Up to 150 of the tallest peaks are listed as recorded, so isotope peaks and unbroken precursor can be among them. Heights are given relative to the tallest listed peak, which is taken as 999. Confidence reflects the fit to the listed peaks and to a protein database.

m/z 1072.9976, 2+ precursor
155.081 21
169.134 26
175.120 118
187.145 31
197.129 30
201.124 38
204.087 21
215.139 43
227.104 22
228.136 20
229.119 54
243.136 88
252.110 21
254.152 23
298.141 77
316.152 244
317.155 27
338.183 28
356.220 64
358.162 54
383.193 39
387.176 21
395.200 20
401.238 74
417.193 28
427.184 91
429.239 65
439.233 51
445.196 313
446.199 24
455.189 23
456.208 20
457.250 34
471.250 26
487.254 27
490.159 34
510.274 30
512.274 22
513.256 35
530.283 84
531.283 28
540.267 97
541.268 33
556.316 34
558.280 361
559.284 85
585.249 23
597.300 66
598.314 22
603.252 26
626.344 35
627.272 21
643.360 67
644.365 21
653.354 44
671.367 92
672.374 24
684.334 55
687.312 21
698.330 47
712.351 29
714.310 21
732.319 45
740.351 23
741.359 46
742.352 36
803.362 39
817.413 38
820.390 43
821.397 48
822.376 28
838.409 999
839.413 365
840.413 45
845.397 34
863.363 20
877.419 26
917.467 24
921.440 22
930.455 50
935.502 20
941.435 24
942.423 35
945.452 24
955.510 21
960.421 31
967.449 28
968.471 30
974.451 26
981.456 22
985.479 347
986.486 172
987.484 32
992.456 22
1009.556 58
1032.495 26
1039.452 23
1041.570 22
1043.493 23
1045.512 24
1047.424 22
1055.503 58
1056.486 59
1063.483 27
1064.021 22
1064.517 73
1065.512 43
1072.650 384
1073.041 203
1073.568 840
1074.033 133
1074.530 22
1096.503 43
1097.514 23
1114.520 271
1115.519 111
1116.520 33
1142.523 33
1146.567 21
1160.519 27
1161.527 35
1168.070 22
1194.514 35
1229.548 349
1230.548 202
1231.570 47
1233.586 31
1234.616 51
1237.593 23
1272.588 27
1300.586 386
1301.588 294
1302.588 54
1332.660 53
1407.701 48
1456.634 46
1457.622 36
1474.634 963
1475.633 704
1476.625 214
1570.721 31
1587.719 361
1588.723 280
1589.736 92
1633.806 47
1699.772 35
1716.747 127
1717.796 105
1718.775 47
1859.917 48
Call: ISDLEIC[Propionamide]ADEFPGSSATYR
Confidence in the match: 75%
Marked peaks: y1 = 175.12; y2 = 338.18; y3 = 439.23; y4 = 510.27; y5 = 597.30; y6 = 684.33; y7 = 741.36; y8 = 838.41; y9 = 985.48; y10 = 1114.52; y11 = 1229.55; y12 = 1300.59; y13 = 1474.63; y14 = 1587.72; y15 = 1716.75; b2 = 201.12; b3 = 316.15; b4 = 429.24; b5 = 558.28; b6 = 671.37; b10 = 1160.52; y8-18 = 820.39; y10-18 = 1096.50; y13-18 = 1456.63; b3-18 = 298.14; b5-18 = 540.27; b6-18 = 653.35; a4 = 401.24; a5 = 530.28; PG internal = 155.08; LE-28 internal = 215.14; DL internal = 229.12; LE internal = 243.14; LEI internal = 356.22; DLE internal = 358.16; SDLE internal = 445.20; DLEI internal = 471.25; C[Propionamide]ADE internal = 490.16; b3 isotope = 317.16; SDLE internal isotope = 446.20; a5 isotope = 531.28; b5-18 isotope = 541.27; b5 isotope = 559.28; b6 isotope = 672.37; y8 isotope = 839.41; y8 2nd isotope = 840.41; y9 isotope = 986.49; y9 2nd isotope = 987.48; y10-18 isotope = 1097.51; y10 isotope = 1115.52; y10 2nd isotope = 1116.52; b10 isotope = 1161.53; y11 isotope = 1230.55; y12 isotope = 1301.59; y12 2nd isotope = 1302.59; y13 isotope = 1475.63; y13 2nd isotope = 1476.63; y14 isotope = 1588.72; y14 2nd isotope = 1589.74

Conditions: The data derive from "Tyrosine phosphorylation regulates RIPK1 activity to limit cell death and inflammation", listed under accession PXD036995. The biological material was derived from Homo sapiens. The sample: strain: HEK293T; material: cells; genotype: overexpression of Flag-tagged human RIPK1; treatment: anti-Flag pull-down of Flag-RIPK1; extract: anti-Flag immunoprecipitate, in-gel tryptic digest. Proteins were subjected to digestion with trypsin. Data were collected with HCD fragmentation on Orbitrap Fusion.